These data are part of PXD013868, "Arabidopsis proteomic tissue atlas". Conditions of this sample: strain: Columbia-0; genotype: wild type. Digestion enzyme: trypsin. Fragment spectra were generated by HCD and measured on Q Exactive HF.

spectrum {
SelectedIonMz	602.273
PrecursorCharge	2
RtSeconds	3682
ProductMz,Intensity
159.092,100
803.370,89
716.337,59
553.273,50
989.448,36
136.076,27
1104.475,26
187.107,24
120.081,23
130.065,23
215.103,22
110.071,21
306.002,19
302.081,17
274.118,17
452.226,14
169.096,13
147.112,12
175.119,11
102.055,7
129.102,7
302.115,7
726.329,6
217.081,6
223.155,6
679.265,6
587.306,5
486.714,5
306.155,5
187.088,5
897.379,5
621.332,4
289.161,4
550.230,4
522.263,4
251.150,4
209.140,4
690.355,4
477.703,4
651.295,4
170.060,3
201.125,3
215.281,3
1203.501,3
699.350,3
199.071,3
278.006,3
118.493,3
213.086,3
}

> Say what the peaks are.
175.12 (y(1)), 289.16 (y(2)), 452.23 (y(3)), 553.27 (y(4)), 716.34 (y(5)), 803.37 (y(6)), 989.45 (y(7)), 1104.48 (y(8)), 215.10 (b(2)), 486.71 (y(7)-NH3++), 897.38 (b(7)-H2O), 187.11 (a(2)), 274.12 (internal WS), 302.12 (internal DW), 136.08 (imm(Y)), 159.09 (imm(W))

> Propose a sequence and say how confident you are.
  VDWSYTYNR: very high

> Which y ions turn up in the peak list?
y1, y2, y3, y4, y5, y6, y7 and y8.

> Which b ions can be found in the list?
b2.

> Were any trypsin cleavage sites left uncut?
None.